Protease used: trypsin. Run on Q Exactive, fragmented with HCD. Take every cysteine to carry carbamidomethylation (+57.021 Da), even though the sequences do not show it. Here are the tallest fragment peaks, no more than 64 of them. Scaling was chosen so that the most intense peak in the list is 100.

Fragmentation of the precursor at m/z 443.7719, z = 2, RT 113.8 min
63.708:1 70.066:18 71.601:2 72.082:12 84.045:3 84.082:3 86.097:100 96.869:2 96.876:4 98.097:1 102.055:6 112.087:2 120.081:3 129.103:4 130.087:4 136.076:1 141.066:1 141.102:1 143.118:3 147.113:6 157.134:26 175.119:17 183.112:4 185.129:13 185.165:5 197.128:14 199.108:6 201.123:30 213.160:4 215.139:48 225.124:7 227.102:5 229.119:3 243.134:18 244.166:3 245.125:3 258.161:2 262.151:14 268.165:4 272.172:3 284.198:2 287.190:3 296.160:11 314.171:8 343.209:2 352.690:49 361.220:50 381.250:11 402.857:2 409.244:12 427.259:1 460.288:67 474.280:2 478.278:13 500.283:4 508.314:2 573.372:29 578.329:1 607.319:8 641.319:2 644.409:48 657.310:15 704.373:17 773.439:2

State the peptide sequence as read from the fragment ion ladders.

With m/z 443.7719 and charge 2+, the precursor has a neutral mass of 885.529 Da.

Reading the y ions from the C-terminus, with water plus a proton (19.018) as the start:
y1 175.119: +156.101 = R
y2 262.151: +87.032 = S
y3 361.220: +99.069 = V
y4 460.288: +99.068 = V
y5 573.372: +113.084 = L/I
y6 644.409: +71.037 = A
From the last y ion to the whole peptide (MH+): 242.13 = a mass that would fit E + L/I, or K + N

The b series is read from the N-terminus and starts from a proton (1.007):
b2 243.134: +242.127 = a mass that would fit E + L/I, or K + N
b3 314.171: +71.037 = A
b4 427.259: +113.088 = L/I

Together the steps give [242.127]ALVVSR, with each open stretch written as its mass. Leu and Ile weigh the same, so both are written L.

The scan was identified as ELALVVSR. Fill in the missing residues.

EL accounts for the 242.127 gap (calc. 242.127).
Whole peptide: calculated 885.528 Da, measured 885.529.

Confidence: 99%
Peaks accounted for: 86.097 = immonium L/I, 460.288 = y4, 361.220 = y3, 215.139 = a2, 644.409 = y6, 573.372 = y5, 157.134 = int LA-CO, 243.134 = b2, 175.119 = y1, 262.151 = y2, 185.129 = int LA, 409.244 = b4-H2O, 72.082 = immonium V, 296.160 = b3-H2O, 314.171 = b3, 225.124 = b2-H2O, 102.055 = a1, 185.165 = int LV-CO, 213.160 = int LV, 245.125 = y2-NH3, 287.190 = y5^2, 84.045 = immonium E-H2O, 343.209 = y3-H2O, 112.087 = immonium R-NH3, 284.198 = int ALV, 508.314 = b5-H2O, 427.259 = b4